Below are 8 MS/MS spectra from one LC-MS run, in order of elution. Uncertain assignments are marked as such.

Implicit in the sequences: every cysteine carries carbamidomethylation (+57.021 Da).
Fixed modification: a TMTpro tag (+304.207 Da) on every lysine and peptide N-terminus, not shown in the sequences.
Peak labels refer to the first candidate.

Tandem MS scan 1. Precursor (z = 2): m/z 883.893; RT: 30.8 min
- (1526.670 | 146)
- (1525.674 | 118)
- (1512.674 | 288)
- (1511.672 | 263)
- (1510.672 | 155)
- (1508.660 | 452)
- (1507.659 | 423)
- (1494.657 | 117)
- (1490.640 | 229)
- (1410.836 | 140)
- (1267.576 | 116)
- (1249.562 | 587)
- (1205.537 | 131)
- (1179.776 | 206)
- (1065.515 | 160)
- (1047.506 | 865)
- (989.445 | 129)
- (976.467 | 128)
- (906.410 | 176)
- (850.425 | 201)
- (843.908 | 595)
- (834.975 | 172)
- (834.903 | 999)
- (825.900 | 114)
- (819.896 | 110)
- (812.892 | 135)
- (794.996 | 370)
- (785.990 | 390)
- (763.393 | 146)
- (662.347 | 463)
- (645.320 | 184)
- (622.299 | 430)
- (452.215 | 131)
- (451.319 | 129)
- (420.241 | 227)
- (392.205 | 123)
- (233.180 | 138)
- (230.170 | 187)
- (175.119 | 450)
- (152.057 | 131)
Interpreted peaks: 175.12 -> y1; 420.24 -> b1; 622.30 -> b3; 645.32 -> y6-NH3; 662.35 -> y6; 763.39 -> y7; 834.90 -> precursor-H3PO4^2; 850.43 -> y8; 906.41 -> b7-H3PO4; 976.47 -> y10-H3PO4; 1047.51 -> y11-H3PO4; 1249.56 -> y13-H3PO4
Sequence: DSDAGS[+79.9663]STPTTSTR
Confidence: 95%
Close rivals: DSDAGSS[+79.9663]TPTTSTR [5%]
Same sequence; the site is what is uncertain.
Calculated monoisotopic mass: 1765.7692 Da
Species: Homo sapiens
Order not shown by the fragments: S2-D3, A4-S6, P9-T13

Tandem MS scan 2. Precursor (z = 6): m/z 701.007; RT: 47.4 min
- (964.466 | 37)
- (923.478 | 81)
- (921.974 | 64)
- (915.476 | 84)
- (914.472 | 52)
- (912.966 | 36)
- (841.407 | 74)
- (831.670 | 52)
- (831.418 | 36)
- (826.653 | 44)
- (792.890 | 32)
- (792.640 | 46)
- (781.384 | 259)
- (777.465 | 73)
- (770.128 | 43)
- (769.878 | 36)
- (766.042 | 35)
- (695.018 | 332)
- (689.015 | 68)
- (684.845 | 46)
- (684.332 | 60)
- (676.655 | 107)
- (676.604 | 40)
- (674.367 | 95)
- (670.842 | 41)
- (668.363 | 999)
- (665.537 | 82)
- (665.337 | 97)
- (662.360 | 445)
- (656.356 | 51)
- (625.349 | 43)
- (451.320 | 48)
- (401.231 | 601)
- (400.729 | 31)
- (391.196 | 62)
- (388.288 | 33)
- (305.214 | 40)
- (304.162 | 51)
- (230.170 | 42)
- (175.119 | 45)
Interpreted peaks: 175.12 -> y1; 304.16 -> y2; 305.21 -> cleaved tag; 391.20 -> y7^2; 401.23 -> b5^2; 670.84 -> b10^2; 684.33 -> y6; 781.38 -> y7
Sequence: AGRPDPEPSEPSKEDQESSDRRPPS[+79.9663]PPGPEER
Confidence: 35%
Close rivals: AGRPDPEPSEPSKEDQESS[+79.9663]DRRPPSPPGPEER [5%]; AGRPDPEPSEPSKEDQES[+79.9663]SDRRPPSPPGPEER [5%]; AGRPDPEPSEPS[+79.9663]KEDQESSDRRPPSPPGPEER [5%]
Same sequence; the site is what is uncertain.

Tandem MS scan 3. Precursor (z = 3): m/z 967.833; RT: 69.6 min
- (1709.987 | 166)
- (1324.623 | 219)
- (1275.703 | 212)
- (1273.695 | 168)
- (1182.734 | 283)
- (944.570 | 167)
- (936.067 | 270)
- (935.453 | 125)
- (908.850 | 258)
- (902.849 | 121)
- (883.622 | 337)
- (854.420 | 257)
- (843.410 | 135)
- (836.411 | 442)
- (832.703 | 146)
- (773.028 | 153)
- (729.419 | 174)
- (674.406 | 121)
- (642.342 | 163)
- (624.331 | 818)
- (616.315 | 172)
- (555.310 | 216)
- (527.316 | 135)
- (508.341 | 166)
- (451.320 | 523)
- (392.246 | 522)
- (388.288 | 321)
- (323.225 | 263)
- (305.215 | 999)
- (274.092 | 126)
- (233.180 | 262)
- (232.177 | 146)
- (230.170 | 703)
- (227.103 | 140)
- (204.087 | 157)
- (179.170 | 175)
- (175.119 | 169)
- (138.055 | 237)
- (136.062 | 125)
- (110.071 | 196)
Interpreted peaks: 305.22 -> cleaved tag; 392.25 -> b1; 451.32 -> y1; 527.32 -> a2; 555.31 -> b2; 624.33 -> b3-H3PO4; 836.41 -> b5-H3PO4; 883.62 -> y2; 1182.73 -> y5
Sequence: SYS[+79.9663]PDGKES[+79.9663]PSDKK
Confidence: 85%
Close rivals: SYSPDGKES[+79.9663]PS[+79.9663]DKK [10%]
Same sequence; the site is what is uncertain.
Calculated monoisotopic mass: 2900.4716 Da
Species: Homo sapiens
Order not shown by the fragments: S3-S9, P10-D12

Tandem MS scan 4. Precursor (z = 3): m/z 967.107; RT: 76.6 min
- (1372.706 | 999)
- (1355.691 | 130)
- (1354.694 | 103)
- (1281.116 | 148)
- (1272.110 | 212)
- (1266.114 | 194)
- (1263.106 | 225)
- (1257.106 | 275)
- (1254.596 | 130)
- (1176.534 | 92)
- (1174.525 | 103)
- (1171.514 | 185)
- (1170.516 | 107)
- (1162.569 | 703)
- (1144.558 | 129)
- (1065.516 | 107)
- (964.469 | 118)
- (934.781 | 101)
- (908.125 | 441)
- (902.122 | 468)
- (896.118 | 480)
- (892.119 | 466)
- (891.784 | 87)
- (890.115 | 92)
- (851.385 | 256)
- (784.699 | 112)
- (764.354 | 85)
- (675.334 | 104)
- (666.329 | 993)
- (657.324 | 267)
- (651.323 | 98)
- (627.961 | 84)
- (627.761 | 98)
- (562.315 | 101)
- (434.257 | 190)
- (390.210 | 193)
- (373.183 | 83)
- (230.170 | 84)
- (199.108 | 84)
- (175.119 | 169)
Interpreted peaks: 175.12 -> y1; 373.18 -> y3-NH3; 390.21 -> y3; 434.26 -> b1; 562.32 -> b2; 764.35 -> y7; 851.39 -> y8; 964.47 -> y9; 1065.52 -> y10; 1144.56 -> y11-H2O; 1162.57 -> y11; 1354.69 -> y13-H2O; 1355.69 -> y13-NH3; 1372.71 -> y13
Sequence: EQGT[+79.9663]ESRSST[+79.9663]PLPTISSSAENTR
Confidence: 30%
Close rivals: EQGTES[+79.9663]RSST[+79.9663]PLPTISSSAENTR [10%]; EQGT[+79.9663]ESRSS[+79.9663]TPLPTISSSAENTR [10%]; EQGTESRS[+79.9663]ST[+79.9663]PLPTISSSAENTR [5%]
Same sequence; the site is what is uncertain.

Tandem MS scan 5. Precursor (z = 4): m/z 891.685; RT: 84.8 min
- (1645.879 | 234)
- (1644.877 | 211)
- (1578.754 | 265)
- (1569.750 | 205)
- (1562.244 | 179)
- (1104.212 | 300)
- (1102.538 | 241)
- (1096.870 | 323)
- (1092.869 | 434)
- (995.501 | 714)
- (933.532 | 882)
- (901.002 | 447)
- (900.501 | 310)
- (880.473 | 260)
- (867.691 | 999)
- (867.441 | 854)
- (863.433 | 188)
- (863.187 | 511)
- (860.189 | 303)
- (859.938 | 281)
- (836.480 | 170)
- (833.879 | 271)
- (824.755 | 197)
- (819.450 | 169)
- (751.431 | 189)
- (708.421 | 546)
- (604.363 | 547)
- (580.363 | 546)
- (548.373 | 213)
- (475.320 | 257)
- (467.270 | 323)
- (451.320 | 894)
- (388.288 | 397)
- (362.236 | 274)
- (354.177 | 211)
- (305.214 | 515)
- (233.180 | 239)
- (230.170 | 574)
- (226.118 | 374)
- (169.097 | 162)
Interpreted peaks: 169.10 -> int PA; 226.12 -> int QP; 305.21 -> cleaved tag; 354.18 -> int QPQ; 362.24 -> b1; 451.32 -> y1; 467.27 -> y5^2; 475.32 -> b2; 580.36 -> y2; 604.36 -> b3; 708.42 -> y3; 751.43 -> b4; 819.45 -> y4-NH3; 833.88 -> b12-H3PO4^2; 836.48 -> y4; 880.47 -> b5; 900.50 -> y13^2; 901.00 -> y13^2+i; 933.53 -> y5; 995.50 -> b6
Sequence: GIEFEDES[+79.9663]SDRDARPALETQPQQEK
Confidence: 55%
Close rivals: GIEFEDESS[+79.9663]DRDARPALETQPQQEK [45%]
Same sequence; the site is what is uncertain.
Species: Homo sapiens

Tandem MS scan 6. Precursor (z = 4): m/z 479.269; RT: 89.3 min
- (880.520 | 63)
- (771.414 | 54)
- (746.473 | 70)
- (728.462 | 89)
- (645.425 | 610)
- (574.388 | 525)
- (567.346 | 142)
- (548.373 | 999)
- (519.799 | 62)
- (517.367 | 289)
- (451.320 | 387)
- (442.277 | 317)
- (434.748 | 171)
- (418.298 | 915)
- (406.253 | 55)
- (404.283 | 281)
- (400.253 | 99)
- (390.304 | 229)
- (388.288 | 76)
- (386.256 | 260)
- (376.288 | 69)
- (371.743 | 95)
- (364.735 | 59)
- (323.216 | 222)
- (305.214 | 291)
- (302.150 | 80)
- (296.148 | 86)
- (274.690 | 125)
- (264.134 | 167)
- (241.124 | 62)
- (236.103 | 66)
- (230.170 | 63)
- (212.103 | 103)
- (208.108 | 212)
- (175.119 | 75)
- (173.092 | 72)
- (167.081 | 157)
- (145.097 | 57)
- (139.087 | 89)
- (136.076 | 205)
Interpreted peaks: 145.10 -> int AT-CO; 173.09 -> int AT; 274.69 -> y2^2; 305.21 -> cleaved tag; 323.22 -> y3^2; 371.74 -> y4^2; 390.30 -> a1; 406.25 -> y5-H3PO4^2; 418.30 -> b1; 451.32 -> y1; 517.37 -> b2; 548.37 -> y2; 574.39 -> b3; 645.43 -> b4; 728.46 -> b5-H2O; 746.47 -> b5
Sequence: LVGATATSS[+79.9663]PPPK
Confidence: 70%
Close rivals: LVGAT[+79.9663]ATSSPPPK [20%]
Same sequence; the site is what is uncertain.
Species: Homo sapiens

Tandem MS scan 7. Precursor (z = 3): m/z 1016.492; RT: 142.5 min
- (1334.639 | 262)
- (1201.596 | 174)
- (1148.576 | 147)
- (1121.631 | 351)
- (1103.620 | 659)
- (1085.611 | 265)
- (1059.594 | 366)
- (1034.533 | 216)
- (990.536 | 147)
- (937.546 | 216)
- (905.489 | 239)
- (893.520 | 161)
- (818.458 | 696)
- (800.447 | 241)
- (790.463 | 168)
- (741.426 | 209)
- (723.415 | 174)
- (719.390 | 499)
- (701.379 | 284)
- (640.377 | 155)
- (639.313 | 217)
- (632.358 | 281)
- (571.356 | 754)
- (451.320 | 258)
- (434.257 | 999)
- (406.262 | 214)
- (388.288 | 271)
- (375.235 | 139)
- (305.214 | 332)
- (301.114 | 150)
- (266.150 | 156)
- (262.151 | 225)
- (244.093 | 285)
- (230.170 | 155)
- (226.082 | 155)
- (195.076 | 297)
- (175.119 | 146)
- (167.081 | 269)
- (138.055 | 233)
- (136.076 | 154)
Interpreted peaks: 175.12 -> y1; 226.08 -> int EN-H2O; 244.09 -> int EN; 262.15 -> y2; 301.11 -> int NEG; 305.21 -> cleaved tag; 375.24 -> y3; 406.26 -> a1; 434.26 -> b1; 571.36 -> y5; 632.36 -> b3; 640.38 -> y6-H3PO4; 701.38 -> b4-H2O; 719.39 -> b4; 741.43 -> y7-H3PO4; 790.46 -> a5; 800.45 -> b5-H2O; 818.46 -> b5; 905.49 -> b6; 937.55 -> y9-H3PO4; 1034.53 -> b7; 1121.63 -> y11-H3PO4; 1148.58 -> b8; 1201.60 -> y11-H2O; 1334.64 -> b10
Sequence: EPTSVSENEGIS[+79.9663]TIPSPVTS[+79.9663]PVLSR
Confidence: 40%
Close rivals: EPTSVSENEGIST[+79.9663]IPSPVTS[+79.9663]PVLSR [35%]; EPTSVSENEGISTIPS[+79.9663]PVTS[+79.9663]PVLSR [15%]
Same sequence; the site is what is uncertain.
Species: Homo sapiens

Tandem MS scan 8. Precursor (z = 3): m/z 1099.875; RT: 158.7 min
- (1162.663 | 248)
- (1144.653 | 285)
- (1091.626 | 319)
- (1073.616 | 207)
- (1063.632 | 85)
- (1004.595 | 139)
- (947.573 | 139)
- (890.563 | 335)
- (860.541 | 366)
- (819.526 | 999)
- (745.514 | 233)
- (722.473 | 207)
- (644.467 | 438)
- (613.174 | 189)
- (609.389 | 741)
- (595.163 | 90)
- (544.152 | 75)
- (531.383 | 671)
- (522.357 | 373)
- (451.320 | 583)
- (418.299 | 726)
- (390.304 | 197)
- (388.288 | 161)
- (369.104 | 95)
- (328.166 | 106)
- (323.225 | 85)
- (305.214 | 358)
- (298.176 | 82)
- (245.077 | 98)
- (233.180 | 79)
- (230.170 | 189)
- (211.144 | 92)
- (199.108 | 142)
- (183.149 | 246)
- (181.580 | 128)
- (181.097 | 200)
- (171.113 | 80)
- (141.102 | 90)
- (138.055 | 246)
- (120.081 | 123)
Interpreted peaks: 120.08 -> imm F; 171.11 -> int VA; 181.10 -> int PT-H2O; 183.15 -> int PL-CO; 199.11 -> int PT; 211.14 -> int PL; 245.08 -> int DE; 298.18 -> int PLS; 305.21 -> cleaved tag; 390.30 -> a1; 418.30 -> b1; 451.32 -> y1; 522.36 -> y2; 531.38 -> b2; 609.39 -> y3; 644.47 -> b3; 722.47 -> y4; 745.51 -> b4; 819.53 -> y5; 860.54 -> b5; 890.56 -> y6; 947.57 -> b6; 1004.60 -> b7; 1063.63 -> a8; 1073.62 -> b8-H2O; 1091.63 -> b8; 1144.65 -> b9-H2O; 1162.66 -> b9
Sequence: LILTDSGSAPTFCS[+79.9663]DDEDVAPLSAK
Confidence: 55%
Close rivals: LILTDSGSAPT[+79.9663]FCSDDEDVAPLSAK [45%]
Same sequence; the site is what is uncertain.
Species: Homo sapiens

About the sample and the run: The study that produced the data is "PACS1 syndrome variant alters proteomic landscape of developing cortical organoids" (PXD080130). Organism: Homo sapiens. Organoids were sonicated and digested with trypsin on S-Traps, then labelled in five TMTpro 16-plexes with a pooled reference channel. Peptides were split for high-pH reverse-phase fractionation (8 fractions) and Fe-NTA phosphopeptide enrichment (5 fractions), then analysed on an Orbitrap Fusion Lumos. Conditions of this sample: material: cortical organoids. Digestion protease: trypsin. Fragmentation was carried out by HCD, with Orbitrap Fusion Lumos as the instrument.